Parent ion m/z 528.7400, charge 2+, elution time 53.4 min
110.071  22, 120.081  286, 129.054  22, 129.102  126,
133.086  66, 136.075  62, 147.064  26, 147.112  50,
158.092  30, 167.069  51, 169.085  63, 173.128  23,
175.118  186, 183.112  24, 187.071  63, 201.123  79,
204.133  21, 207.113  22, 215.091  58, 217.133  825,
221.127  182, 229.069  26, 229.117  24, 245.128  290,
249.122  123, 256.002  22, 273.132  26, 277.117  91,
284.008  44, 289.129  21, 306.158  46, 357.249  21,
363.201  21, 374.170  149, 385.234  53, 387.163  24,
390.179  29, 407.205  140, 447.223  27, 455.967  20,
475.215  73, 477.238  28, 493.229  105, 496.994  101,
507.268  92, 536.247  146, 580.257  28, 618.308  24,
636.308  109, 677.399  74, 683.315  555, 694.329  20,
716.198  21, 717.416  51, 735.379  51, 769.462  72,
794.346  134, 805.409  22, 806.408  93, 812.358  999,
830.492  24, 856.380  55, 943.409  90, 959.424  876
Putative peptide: PFEFETMR (0.90)
Modified residues: none
Monoisotopic mass: 1055.4746 Da
Precursor mass error: -8.7 ppm
Protein: Matrilin-4 (MATN4, O95460)
Neutral mass: 1055.465 Da
Order not shown by the fragments: none
Interpreted peaks:
120.08  imm. F
158.09  y1-NH3
175.12  y1
217.13  a2
245.13  b2
249.12  internal FE-CO
277.12  internal FE
289.13  y2-NH3
306.16  y2
374.17  b3
390.18  y3-NH3
407.21  y3
536.25  y4
683.32  y5
794.35  y6-H2O
812.36  y6
959.42  y7

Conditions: Sample: Homo sapiens. Digestion protease: trypsin. Frag. method: HCD.